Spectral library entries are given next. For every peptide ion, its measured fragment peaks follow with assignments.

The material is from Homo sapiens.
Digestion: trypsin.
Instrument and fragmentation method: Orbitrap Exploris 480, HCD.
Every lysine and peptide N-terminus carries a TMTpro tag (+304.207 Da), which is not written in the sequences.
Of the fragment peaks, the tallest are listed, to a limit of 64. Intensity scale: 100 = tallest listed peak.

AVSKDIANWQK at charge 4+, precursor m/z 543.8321
mz=110.0710 int=10.4
mz=120.0805 int=11.4
mz=136.0754 int=27.0
mz=159.0846 int=5.4
mz=159.0912 int=70.6 (imm(W))
mz=161.0908 int=19.0
mz=166.1019 int=5.3
mz=168.1028 int=4.6
mz=168.1091 int=4.5
mz=169.1332 int=15.1
mz=170.0597 int=10.7
mz=194.6471 int=5.0
mz=197.1278 int=9.9
mz=201.1230 int=4.7
mz=227.2657 int=5.1
mz=230.1696 int=15.6
mz=233.1801 int=5.9
mz=281.6786 int=6.0 (y2-NH3^2)
mz=298.1178 int=4.9
mz=305.2133 int=19.3 (whole tag)
mz=315.1973 int=4.4
mz=320.2052 int=9.2
mz=320.2245 int=5.1
mz=321.2085 int=100.0
mz=323.2239 int=19.2
mz=333.2083 int=24.5
mz=348.2547 int=8.6 (a1)
mz=373.7569 int=4.6
mz=376.2504 int=18.9 (b1)
mz=388.2872 int=13.7
mz=391.2131 int=8.4
mz=392.2458 int=16.9
mz=393.2179 int=15.6
mz=418.2977 int=4.6
mz=451.3188 int=92.3 (y1)
mz=461.3032 int=4.2
mz=475.3182 int=10.7 (b2)
mz=497.8290 int=12.0 (b4^2)
mz=532.3130 int=9.8 (y6^2)
mz=535.3215 int=7.8
mz=539.8231 int=15.1
mz=550.3869 int=30.6
mz=555.3427 int=91.8 (b5^2)
mz=562.3502 int=21.8 (b3)
mz=564.4035 int=5.0
mz=579.3771 int=37.4 (y2)
mz=598.3875 int=4.8
mz=611.8846 int=25.5 (b6^2)
mz=634.3719 int=8.2
mz=635.3671 int=5.9 (int. SKD)
mz=647.4022 int=26.2 (b7^2)
mz=647.9036 int=28.4 (b7^2 13C)
mz=649.4548 int=10.2
mz=690.4255 int=6.8
mz=703.3911 int=8.4
mz=704.4253 int=34.2 (b8^2)
mz=704.9252 int=41.4 (b8^2 13C)
mz=721.4031 int=16.0
mz=746.5074 int=6.5
mz=765.4561 int=6.2 (y3)
mz=856.4705 int=4.2
mz=884.4639 int=15.0
mz=959.5284 int=10.0
mz=1251.7142 int=4.6
Assignment confidence: 0.99

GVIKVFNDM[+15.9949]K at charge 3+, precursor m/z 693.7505
mz=110.0710 int=5.0
mz=120.0806 int=4.4 (imm(F))
mz=175.1185 int=5.7
mz=230.1698 int=19.9
mz=232.1762 int=4.5
mz=233.1796 int=7.2
mz=305.2139 int=13.8 (whole tag)
mz=321.2085 int=15.1
mz=323.2246 int=6.7
mz=344.1806 int=6.3
mz=348.2561 int=5.4
mz=362.2355 int=3.3 (b1)
mz=376.2873 int=2.9
mz=388.2867 int=6.3
mz=451.3191 int=13.7 (y1)
mz=461.3040 int=6.8 (b2)
mz=503.8479 int=9.2 (b4^2)
mz=534.3557 int=7.5 (y2-CH4SO)
mz=549.3787 int=3.1
mz=553.3813 int=6.6 (b5^2)
mz=574.3867 int=7.2 (b3)
mz=598.3547 int=4.4 (y2)
mz=612.9178 int=4.3
mz=626.9152 int=5.4 (b6^2)
mz=672.4193 int=100.0 (prec-CH4SO^3)
mz=687.7440 int=4.0 (prec-H2O^3)
mz=719.4258 int=3.6
mz=721.4370 int=3.7
mz=727.4523 int=4.0
mz=741.4507 int=11.6 (b8^2)
mz=763.4283 int=5.3 (y4-CH4SO)
mz=822.4816 int=3.3
mz=827.4235 int=3.0 (y4)
mz=856.0241 int=3.1
mz=888.0104 int=3.7
mz=892.0406 int=2.9
mz=893.5436 int=6.2
mz=910.4897 int=6.0 (y5-CH4SO)
mz=925.5320 int=3.1
mz=927.5527 int=4.4
mz=928.0568 int=32.2
mz=929.5599 int=20.0
mz=951.5439 int=3.5
mz=959.5475 int=5.1
mz=960.0485 int=20.5
mz=961.5530 int=16.2
mz=974.4925 int=3.5 (y5)
mz=983.4578 int=3.6
mz=1225.5936 int=3.5
mz=1226.5970 int=14.5
mz=1229.6022 int=7.5
mz=1231.6099 int=13.9
mz=1694.9701 int=9.1
mz=1698.9866 int=3.3
mz=1700.9866 int=3.9 (y9-NH3)
mz=1703.0039 int=3.7
mz=1705.0120 int=6.1
mz=1707.0021 int=3.8
mz=1758.9584 int=5.9
mz=1762.9733 int=3.4
mz=1764.9753 int=4.5
mz=1766.9779 int=3.1
mz=1768.9904 int=6.6
mz=1770.9838 int=3.5
Assignment confidence: 0.99

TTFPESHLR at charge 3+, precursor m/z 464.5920
mz=110.0712 int=5.3 (imm(H))
mz=120.0807 int=100.0 (imm(F))
mz=158.0922 int=1.1 (y1-NH3)
mz=175.1188 int=11.0 (y1)
mz=197.1031 int=1.1 (int. SH-CO)
mz=199.1076 int=8.4 (int. PE-CO)
mz=209.1424 int=1.0
mz=213.1344 int=2.5 (y3^2)
mz=222.1503 int=2.2
mz=225.0980 int=3.8 (int. SH)
mz=227.1024 int=6.1 (int. PE)
mz=230.1701 int=1.6
mz=236.1478 int=2.5
mz=244.6611 int=1.4
mz=251.1502 int=1.4 (int. HL)
mz=256.6504 int=2.8 (y4^2)
mz=271.1763 int=1.2 (y2-NH3)
mz=288.2028 int=4.7 (y2)
mz=305.2142 int=2.9 (whole tag)
mz=314.1343 int=1.3 (int. PES)
mz=321.2093 int=1.2
mz=336.1301 int=1.4 (int. ESH-H2O)
mz=338.1819 int=1.8 (int. SHL)
mz=351.6875 int=3.2
mz=354.1406 int=1.4 (int. ESH)
mz=360.6928 int=1.8 (y6-H2O^2)
mz=362.2357 int=1.7
mz=369.6979 int=18.8 (y6^2)
mz=378.2668 int=1.9 (a1)
mz=388.2513 int=5.5
mz=406.2618 int=17.8 (b1)
mz=408.2352 int=1.8 (y3-NH3)
mz=423.1987 int=1.5
mz=425.2616 int=5.3 (y3)
mz=445.2728 int=2.1
mz=451.1932 int=2.5 (int. PESH)
mz=471.2883 int=1.3
mz=479.3146 int=5.9 (a2)
mz=489.2989 int=21.9 (b2-H2O)
mz=494.2830 int=1.2 (y4-H2O)
mz=495.2669 int=2.7 (y4-NH3)
mz=506.3053 int=1.5
mz=507.3093 int=50.8 (b2)
mz=512.2935 int=32.2 (y4)
mz=536.2824 int=1.8
mz=564.2773 int=2.2 (int. PESHL)
mz=582.3561 int=1.5
mz=608.3730 int=1.0
mz=610.3516 int=1.9
mz=623.3257 int=5.1 (y5-H2O)
mz=624.3082 int=1.5 (y5-NH3)
mz=626.3829 int=11.2 (a3)
mz=636.3672 int=4.9 (b3-H2O)
mz=641.3361 int=27.6 (y5)
mz=654.3777 int=18.2 (b3)
mz=678.3562 int=1.1
mz=702.3672 int=1.6
mz=720.3788 int=2.8 (y6-H2O)
mz=721.3618 int=4.3 (y6-NH3)
mz=738.3886 int=55.5 (y6)
mz=885.4568 int=2.0 (y7)
mz=986.5048 int=1.2 (y8)
Assignment confidence: 0.99

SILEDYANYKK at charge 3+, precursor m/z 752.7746
mz=136.0750 int=17.9 (imm(Y))
mz=227.2678 int=6.3
mz=230.1690 int=33.2
mz=232.1757 int=6.3
mz=233.1791 int=9.4
mz=305.2126 int=21.3 (whole tag)
mz=321.2078 int=12.4
mz=323.2232 int=11.9
mz=335.1869 int=29.2
mz=348.2549 int=6.1
mz=381.2318 int=4.5
mz=388.2857 int=10.2
mz=392.2442 int=21.9 (b1)
mz=394.2405 int=7.6
mz=434.2186 int=17.6
mz=434.2910 int=8.0 (y1-NH3)
mz=442.3121 int=6.8 (y2^2)
mz=449.7730 int=6.2
mz=451.3172 int=32.7 (y1)
mz=477.3330 int=5.5 (a2)
mz=505.3289 int=17.3 (b2)
mz=518.3149 int=5.7
mz=523.8429 int=7.1 (y3^2)
mz=580.8642 int=12.3 (y4^2)
mz=616.3840 int=12.4 (y5^2)
mz=618.4109 int=15.7 (b3)
mz=653.3724 int=8.9
mz=697.9140 int=29.0 (y6^2)
mz=701.4225 int=4.7
mz=743.9376 int=6.1
mz=746.7642 int=15.4 (prec-H2O^3)
mz=747.4523 int=13.5 (b4)
mz=755.4263 int=9.3 (y7^2)
mz=819.9469 int=8.2 (y8^2)
mz=862.4786 int=45.7 (b5)
mz=876.4872 int=12.5 (y9^2)
mz=883.6155 int=9.4 (y2)
mz=903.4949 int=17.8 (b10^2)
mz=933.0290 int=5.2 (y10^2)
mz=976.5477 int=14.8
mz=1012.5625 int=5.7
mz=1014.0690 int=15.5
mz=1025.5414 int=11.5 (b6)
mz=1039.5725 int=8.5
mz=1041.5790 int=10.3
mz=1046.6825 int=8.3 (y3)
mz=1048.0812 int=23.3
mz=1048.5824 int=92.2
mz=1050.0876 int=66.5
mz=1051.0917 int=100.0
mz=1096.5796 int=14.0 (b7)
mz=1160.7194 int=8.4 (y4)
mz=1210.6187 int=12.4 (b8)
mz=1231.7568 int=10.0 (y5)
mz=1239.7015 int=6.6
mz=1349.7137 int=4.8
mz=1373.6860 int=8.9 (b9)
mz=1638.8823 int=5.3 (y8)
mz=1872.0122 int=4.4
mz=1936.0214 int=20.0
mz=1940.0372 int=13.4
mz=1942.0439 int=23.3
mz=1944.0437 int=14.7
mz=1946.0587 int=22.3
Assignment confidence: 0.99

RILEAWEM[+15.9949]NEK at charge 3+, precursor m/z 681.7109
mz=110.0712 int=3.0
mz=159.0915 int=9.6 (imm(W))
mz=227.2688 int=3.3
mz=230.1701 int=8.4
mz=305.2143 int=6.2 (whole tag)
mz=321.2091 int=15.7
mz=323.2251 int=5.0
mz=348.2563 int=3.1
mz=388.2875 int=4.5
mz=408.7660 int=5.2 (b4^2)
mz=430.2878 int=2.5
mz=444.2855 int=4.2 (b5^2)
mz=451.3197 int=15.0 (y1)
mz=523.3270 int=12.4
mz=537.3239 int=6.1 (b6^2)
mz=580.3615 int=6.5 (y2)
mz=587.8482 int=9.6
mz=601.8459 int=20.5 (b7^2)
mz=631.6993 int=5.4
mz=636.6979 int=7.6
mz=637.3804 int=2.5
mz=643.3635 int=7.3
mz=654.3730 int=4.8
mz=654.7020 int=9.7
mz=660.3780 int=100.0 (prec-CH4SO^3)
mz=663.3949 int=8.4
mz=670.4579 int=2.6 (b3-NH3)
mz=673.3797 int=3.7
mz=675.3636 int=4.1 (b8^2)
mz=676.0355 int=6.7 (prec-NH3^3)
mz=676.7037 int=4.7
mz=694.4047 int=8.7 (y3)
mz=700.3870 int=5.1
mz=764.9068 int=4.5
mz=773.9102 int=2.6
mz=777.4418 int=4.9 (y4-CH4SO)
mz=799.4995 int=3.3 (b4-NH3)
mz=816.5261 int=5.6 (b4)
mz=837.9600 int=3.5
mz=841.4383 int=2.6 (y4)
mz=870.5359 int=6.1 (b5-NH3)
mz=874.4738 int=2.7
mz=875.4793 int=3.1
mz=887.5648 int=4.7 (b5)
mz=900.9858 int=3.4
mz=901.4830 int=4.2
mz=903.4933 int=3.9
mz=906.4833 int=4.7 (y5-CH4SO)
mz=909.4951 int=6.2
mz=909.9945 int=23.8
mz=911.4996 int=13.9
mz=912.5041 int=21.2
mz=934.4856 int=2.4
mz=935.9927 int=2.5
mz=941.4951 int=2.6
mz=941.9922 int=12.3
mz=943.4972 int=7.5
mz=944.5020 int=9.4
mz=1045.6467 int=4.3 (a6)
mz=1073.6399 int=4.7 (b6)
mz=1174.6879 int=3.9 (a7)
mz=1202.6864 int=7.7 (b7)
mz=1658.8495 int=3.1
mz=1668.8892 int=3.2
Assignment confidence: 0.99